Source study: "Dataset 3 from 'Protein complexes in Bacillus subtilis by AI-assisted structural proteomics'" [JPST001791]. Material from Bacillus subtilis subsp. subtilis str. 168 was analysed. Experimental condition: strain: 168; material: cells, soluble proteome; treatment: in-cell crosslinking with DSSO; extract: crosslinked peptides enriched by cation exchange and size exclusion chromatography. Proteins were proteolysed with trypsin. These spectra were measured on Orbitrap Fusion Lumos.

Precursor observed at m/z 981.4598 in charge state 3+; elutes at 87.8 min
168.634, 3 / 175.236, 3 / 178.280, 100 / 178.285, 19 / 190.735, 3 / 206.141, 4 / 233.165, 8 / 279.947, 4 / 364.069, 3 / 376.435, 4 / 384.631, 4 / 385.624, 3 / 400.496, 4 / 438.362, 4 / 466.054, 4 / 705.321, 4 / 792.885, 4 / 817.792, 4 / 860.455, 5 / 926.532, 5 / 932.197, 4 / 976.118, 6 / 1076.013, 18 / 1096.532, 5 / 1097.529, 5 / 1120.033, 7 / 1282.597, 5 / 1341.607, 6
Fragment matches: [(1076.01, "y18++"), (1341.61, "y24++"), (705.32, "b7+"), (233.17, "a2+")]
Match: FIDSGNASPAFNM(ox)ALDEALLYWHSEK
Confidence: 60%
Lower-ranked matches: something else 40%